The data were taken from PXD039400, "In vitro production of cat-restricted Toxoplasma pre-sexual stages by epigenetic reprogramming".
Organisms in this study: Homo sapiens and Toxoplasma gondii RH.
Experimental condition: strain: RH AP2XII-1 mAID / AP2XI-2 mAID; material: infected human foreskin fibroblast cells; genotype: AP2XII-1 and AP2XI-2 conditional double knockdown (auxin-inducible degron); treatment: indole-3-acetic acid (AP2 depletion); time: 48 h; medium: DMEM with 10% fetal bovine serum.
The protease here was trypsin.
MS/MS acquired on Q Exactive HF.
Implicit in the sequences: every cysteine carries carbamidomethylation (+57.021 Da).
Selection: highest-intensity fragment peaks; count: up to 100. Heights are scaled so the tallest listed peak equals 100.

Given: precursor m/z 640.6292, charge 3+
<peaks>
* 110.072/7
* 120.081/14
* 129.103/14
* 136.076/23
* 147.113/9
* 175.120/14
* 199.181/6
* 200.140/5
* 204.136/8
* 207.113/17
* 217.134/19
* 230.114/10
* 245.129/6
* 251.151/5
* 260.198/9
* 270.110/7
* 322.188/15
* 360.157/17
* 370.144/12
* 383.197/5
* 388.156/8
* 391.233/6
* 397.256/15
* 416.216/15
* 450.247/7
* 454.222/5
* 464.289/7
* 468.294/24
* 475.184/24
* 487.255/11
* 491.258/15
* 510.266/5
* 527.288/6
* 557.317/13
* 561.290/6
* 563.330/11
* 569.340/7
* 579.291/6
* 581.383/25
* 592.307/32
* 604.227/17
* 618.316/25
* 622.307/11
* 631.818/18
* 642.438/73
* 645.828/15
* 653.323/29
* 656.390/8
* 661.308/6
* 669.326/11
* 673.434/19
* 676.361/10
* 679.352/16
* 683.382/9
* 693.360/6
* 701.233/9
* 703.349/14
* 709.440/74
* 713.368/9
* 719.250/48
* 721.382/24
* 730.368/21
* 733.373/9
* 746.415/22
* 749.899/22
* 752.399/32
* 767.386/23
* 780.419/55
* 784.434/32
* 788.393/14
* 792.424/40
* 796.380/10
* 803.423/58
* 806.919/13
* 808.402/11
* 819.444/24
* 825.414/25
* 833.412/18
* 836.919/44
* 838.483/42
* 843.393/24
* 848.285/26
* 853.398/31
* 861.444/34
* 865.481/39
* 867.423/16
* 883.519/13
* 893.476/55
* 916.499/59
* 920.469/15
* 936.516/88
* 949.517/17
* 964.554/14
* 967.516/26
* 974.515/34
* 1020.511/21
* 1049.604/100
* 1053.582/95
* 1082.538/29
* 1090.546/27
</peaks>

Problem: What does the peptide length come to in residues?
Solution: 17 amino acid residues.

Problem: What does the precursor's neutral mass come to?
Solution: 1918.866 Da, which is the difference m/z − 1.00728 multiplied by 3.

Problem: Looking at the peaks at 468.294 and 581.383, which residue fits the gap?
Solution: Spacing 113.089 -> leucine or isoleucine (L/I), residue mass 113.084.

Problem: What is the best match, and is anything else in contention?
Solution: YAPFDDEDEEGALAHLK
Probability correct: 0.99

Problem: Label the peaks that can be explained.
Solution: y7 at 709.44, y8 at 838.48, y10 at 1082.54, y9 at 967.52, y5 at 581.38, y15²⁺ at 843.39, y4 at 468.29, immonium Y at 136.08, a2 at 207.11, y9-H2O at 949.52, y3 at 397.26, immonium F at 120.08, y1-H2O at 129.10, y2 at 260.20, y1 at 147.11, immonium H at 110.07

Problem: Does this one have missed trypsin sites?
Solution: No, none.